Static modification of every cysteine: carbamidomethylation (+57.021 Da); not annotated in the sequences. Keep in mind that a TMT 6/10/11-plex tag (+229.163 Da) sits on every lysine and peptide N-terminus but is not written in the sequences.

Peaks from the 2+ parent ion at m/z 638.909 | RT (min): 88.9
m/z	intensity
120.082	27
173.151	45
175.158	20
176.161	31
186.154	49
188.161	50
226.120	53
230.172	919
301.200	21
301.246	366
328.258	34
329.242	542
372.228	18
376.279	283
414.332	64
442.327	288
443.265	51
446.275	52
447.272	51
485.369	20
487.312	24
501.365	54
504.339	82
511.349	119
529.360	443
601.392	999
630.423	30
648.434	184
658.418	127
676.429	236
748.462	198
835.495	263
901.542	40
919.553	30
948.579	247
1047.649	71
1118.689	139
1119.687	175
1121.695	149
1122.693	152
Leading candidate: VISFPQK - 0.99
Molecular formula: C55[13C]8H103N11[15N]2O14 | Calculated mass: 1275.7957 Da | Matched intensity: 82% | Cleavages seen: 6 of 6 | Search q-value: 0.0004 | Protein match: AAA ATPase (Dhaf_0648, B8FVS7) | Precursor neutral mass: 1275.803 Da
Fragment ions: 376.279 y1, 504.339 y2, 601.392 y3, 748.462 y4, 835.495 y5, 948.579 y6, 329.242 b1, 442.327 b2, 529.360 b3, 676.429 b4, 901.542 b6, 487.312 y2-NH3, 511.349 b3-H2O, 658.418 b4-H2O, 301.246 a1, 414.332 a2, 501.365 a3, 648.434 a4, 226.120 internal PQ, 120.082 Imm-F, 230.172 cleaved tag

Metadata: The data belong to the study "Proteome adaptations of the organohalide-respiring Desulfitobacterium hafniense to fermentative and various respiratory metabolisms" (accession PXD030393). The biological material was derived from Desulfitobacterium hafniense DCB-2. Experimental condition: strain: DCB-2; material: cells; extract: OFF-Gel peptide fraction; fraction: 12. Proteolysis: trypsin. Note that the data were acquired on Orbitrap Fusion Lumos with HCD fragmentation.